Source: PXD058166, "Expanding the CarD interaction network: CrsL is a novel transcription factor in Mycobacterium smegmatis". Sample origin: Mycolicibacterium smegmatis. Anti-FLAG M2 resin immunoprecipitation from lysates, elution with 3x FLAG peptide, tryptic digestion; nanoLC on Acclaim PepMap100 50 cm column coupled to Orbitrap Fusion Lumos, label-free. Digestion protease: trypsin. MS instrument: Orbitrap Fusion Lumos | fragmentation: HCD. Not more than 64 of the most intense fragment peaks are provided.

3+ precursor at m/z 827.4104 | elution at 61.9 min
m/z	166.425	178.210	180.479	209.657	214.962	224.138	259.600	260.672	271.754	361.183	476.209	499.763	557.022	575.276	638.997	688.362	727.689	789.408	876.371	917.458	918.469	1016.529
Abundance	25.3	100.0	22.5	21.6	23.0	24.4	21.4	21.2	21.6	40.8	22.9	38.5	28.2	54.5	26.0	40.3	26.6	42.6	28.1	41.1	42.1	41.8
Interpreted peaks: 361.183 y3 +EGR, 476.209 y4 +D, 575.276 y5 +V, 688.362 y6 +L, 789.408 y7 +T, 917.458 y8 +Q, 1016.529 y9 +V, 499.763 y9-H2O++, 918.469 y8 13C
Match: DGELTQITKDDTFVQTLVDEGR
Probability correct: 90%
Also possible: none in contention
Mods: none
Calculated monoisotopic mass: 2479.2078 Da
Precursor mass error: +0.6 ppm
Share of listed intensity explained: 48%
Backbone bonds with an ion: 7 of 21
Protein: Serine/threonine protein phosphatase PstP (MSMEG_0033, A0QNG5)
Residues: 123-144